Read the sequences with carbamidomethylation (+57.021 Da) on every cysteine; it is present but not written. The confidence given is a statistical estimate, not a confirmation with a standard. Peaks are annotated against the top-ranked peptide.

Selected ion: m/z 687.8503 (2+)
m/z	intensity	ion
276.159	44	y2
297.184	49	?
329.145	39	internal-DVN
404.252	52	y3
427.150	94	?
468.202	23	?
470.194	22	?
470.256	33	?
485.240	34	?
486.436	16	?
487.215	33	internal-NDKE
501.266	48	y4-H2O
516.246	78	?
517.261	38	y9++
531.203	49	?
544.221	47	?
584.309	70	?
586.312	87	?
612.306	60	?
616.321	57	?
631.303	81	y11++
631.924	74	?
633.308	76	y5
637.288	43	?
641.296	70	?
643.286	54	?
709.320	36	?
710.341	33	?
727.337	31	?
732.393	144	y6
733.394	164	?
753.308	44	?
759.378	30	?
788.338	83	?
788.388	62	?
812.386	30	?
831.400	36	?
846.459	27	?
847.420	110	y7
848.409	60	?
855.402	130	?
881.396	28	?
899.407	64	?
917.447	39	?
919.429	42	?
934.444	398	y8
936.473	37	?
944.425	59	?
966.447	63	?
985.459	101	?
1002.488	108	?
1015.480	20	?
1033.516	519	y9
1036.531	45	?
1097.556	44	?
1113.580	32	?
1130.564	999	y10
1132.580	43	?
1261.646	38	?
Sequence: LMPVSDVNDKEK
Estimated confidence: secure
Calculated mass: 1373.6861 Da
Matched intensity: 51%
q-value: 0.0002
From protein: Amidophosphoribosyltransferase (Ppat, Q8CIH9)
Protein positions: 211-222
Protein's organism: Mus musculus
Measured neutral mass: 1373.686 Da

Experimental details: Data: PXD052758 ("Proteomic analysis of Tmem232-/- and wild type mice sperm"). Material from Mus musculus was analysed. Conditions of this sample: material: sperm from caudal epididymis; time: 8 weeks old; multiplexed genotypes: Tmem232 knockout and wild type. Protease used: trypsin. What were the spectra measured on? timsTOF Pro. Note that fragments of known charge are reported as if singly charged.